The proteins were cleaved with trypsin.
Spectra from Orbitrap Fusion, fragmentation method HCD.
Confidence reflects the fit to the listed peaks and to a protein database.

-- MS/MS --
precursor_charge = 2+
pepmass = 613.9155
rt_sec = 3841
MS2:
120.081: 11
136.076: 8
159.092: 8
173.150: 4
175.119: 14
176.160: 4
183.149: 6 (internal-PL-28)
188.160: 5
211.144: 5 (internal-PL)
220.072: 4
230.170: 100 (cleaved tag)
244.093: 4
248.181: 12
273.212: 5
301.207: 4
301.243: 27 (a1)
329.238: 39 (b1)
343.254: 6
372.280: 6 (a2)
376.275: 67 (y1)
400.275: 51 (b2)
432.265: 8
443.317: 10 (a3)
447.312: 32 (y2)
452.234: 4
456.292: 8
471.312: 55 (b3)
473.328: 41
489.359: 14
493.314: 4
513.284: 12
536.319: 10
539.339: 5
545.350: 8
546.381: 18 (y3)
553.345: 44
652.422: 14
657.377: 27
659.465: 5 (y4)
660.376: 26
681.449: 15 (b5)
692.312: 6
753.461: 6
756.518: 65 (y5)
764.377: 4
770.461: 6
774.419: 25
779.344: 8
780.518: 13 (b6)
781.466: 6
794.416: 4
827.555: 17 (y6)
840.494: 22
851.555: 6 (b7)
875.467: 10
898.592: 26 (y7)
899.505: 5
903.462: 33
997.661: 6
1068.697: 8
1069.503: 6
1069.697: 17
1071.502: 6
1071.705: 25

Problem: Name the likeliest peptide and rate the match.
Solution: [+229.1629]-VAAPLVAK[+229.1629]
Certainty: almost certain

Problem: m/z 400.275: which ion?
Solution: The ion at m/z 400.275 is b2, corresponding to the first 2 residues (VA), charge 1+.